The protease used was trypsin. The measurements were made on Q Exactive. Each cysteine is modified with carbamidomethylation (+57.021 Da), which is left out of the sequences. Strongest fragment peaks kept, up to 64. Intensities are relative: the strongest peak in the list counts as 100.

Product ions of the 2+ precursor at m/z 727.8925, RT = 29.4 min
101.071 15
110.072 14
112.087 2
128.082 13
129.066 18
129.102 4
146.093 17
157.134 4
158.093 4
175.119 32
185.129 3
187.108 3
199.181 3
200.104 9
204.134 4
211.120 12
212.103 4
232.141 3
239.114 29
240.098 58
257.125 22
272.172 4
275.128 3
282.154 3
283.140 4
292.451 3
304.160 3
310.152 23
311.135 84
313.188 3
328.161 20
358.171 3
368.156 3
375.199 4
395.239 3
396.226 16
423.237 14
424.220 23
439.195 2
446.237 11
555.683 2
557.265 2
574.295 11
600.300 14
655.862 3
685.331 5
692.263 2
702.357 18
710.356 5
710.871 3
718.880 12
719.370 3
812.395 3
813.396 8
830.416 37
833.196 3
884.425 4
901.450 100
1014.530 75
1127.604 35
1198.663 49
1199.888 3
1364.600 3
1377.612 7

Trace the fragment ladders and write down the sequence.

A precursor at m/z 727.8925 with charge 2+ means a neutral mass of 1453.770 Da.

y ions: C-terminus first, starting mass water plus a proton (19.018):
y1 175.119: +156.101 = R
y2 304.160: +129.041 = E
y3 375.199: +71.039 = A
y4 446.237: +71.038 = A
y5 574.295: +128.058 = Q
y6 702.357: +128.062 = Q
y7 830.416: +128.059 = Q
y8 901.450: +71.034 = A
y9 1014.530: +113.080 = L/I
y10 1127.604: +113.074 = L/I
Whole peptide (MH+) minus the last y ion: 327.17 = a gap that this step does not resolve

b-ion series, N-terminus onward, starting at 1.007 (a proton):
b2 257.125: +256.118 = a mass that would fit Q + Q
b3 328.161: +71.036 = A

These steps get as far as (256.118 Da)ALLAQQQAAER, leaving the gaps open. Leu and Ile weigh the same, so both are written L.

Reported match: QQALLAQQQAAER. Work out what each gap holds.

Gap 256.118 -> QQ (256.117)
Whole peptide: calculated 1453.764 Da, measured 1453.770.

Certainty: almost certain
Ion assignments: 101.071 a1, 112.087 imm R-17, 157.134 int. AL-28, 158.093 y1-17, 175.119 y1, 185.129 int. AL, 200.104 int. QA, 239.114 b2-18, 240.098 b2-17, 257.125 b2, 304.160 y2, 310.152 b3-18, 311.135 b3-17, 313.188 int. QAL, 328.161 b3, 358.171 y3-17, 375.199 y3, 423.237 b4-18, 424.220 b4-17, 446.237 y4, 557.265 y5-17, 574.295 y5, 685.331 y6-17, 702.357 y6, 718.880 precursor-18^2, 719.370 precursor-17^2, 812.395 y7-18, 813.396 y7-17, 830.416 y7, 884.425 y8-17, 901.450 y8, 1014.530 y9, 1127.604 y10, 1198.663 y11